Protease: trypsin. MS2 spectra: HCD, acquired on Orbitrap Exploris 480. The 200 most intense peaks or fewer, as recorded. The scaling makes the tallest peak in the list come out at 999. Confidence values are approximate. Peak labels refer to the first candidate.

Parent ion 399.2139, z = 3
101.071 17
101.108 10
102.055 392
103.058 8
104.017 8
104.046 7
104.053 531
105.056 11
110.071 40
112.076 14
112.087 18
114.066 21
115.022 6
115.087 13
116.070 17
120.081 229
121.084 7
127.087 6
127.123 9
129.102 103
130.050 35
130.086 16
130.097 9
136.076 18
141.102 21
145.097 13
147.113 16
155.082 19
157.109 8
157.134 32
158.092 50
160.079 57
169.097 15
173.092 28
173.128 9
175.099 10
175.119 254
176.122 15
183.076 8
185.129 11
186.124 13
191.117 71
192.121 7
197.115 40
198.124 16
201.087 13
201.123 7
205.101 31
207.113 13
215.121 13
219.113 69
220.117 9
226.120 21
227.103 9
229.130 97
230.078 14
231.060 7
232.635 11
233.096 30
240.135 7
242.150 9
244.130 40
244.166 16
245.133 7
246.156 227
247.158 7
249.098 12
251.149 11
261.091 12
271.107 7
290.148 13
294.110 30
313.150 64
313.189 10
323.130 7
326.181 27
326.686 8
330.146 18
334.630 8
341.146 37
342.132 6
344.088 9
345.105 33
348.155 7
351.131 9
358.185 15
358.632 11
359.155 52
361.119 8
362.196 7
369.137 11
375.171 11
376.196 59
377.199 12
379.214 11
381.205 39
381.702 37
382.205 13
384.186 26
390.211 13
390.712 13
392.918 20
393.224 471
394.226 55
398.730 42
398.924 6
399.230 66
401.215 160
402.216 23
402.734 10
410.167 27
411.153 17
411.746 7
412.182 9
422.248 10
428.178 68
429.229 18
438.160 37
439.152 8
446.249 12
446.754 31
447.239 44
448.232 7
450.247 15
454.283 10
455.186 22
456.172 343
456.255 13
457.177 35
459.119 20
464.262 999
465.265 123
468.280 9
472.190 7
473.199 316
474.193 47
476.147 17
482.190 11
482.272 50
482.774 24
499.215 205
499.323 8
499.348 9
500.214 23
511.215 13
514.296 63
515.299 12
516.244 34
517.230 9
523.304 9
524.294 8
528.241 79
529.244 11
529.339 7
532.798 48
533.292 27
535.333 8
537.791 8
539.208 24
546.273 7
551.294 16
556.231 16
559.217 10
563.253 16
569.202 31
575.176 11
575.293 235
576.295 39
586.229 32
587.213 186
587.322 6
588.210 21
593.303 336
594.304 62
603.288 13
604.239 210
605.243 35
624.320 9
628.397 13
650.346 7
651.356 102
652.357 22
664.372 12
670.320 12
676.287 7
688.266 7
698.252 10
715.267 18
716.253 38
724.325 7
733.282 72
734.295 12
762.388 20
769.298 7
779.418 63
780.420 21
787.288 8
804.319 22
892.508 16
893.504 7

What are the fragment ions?
y1 +R 175.119 | y3 +PE 401.215 | y4 +I 514.296 | y5 +H 651.356 | y5 2+ 326.181 | y6 +Q 779.418 | y6 2+ 390.211 | y7 +I 892.508 | y7 2+ 446.754 | y8 2+ +A 482.272 | y9 2+ +T 532.798 | b2 +MT 233.096 | y1-H2O 157.109 | y1-NH3 158.092 | y3-NH3 384.186 | y6-NH3 762.388 | y6-H2O 2+ 381.205 | y6-NH3 2+ 381.702 | b5-NH3 528.241 | a2 205.101 | AIQ internal 313.189 | AIQH internal 450.247 | imm. Q 101.071 | imm. E 102.055 | imm. M 104.053 | imm. H 110.071 | imm. R-NH3 112.087 | imm. E iso1 103.058 | imm. M iso1 105.056 | y1 iso1 176.122 | y5 2+ iso1 326.686 | y6-NH3 2+ iso1 382.205 | y3 iso1 402.216 | y8 2+ iso1 482.774 | y4 iso1 515.299 | b5-NH3 iso1 529.244 | y5 iso1 652.357 | y6 iso1 780.420 | y7 iso1 893.504

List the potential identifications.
{"MTAIQHIPER": "99%"}
Looks chimeric with: KDDNMEAFAR (3+), giving b2 244.130 | y2 246.156 | b3 359.155 | y3 393.224 | y4 464.262 | b4 473.199 | y5 593.303 | b5 604.239 | b6 733.282 | b7 804.319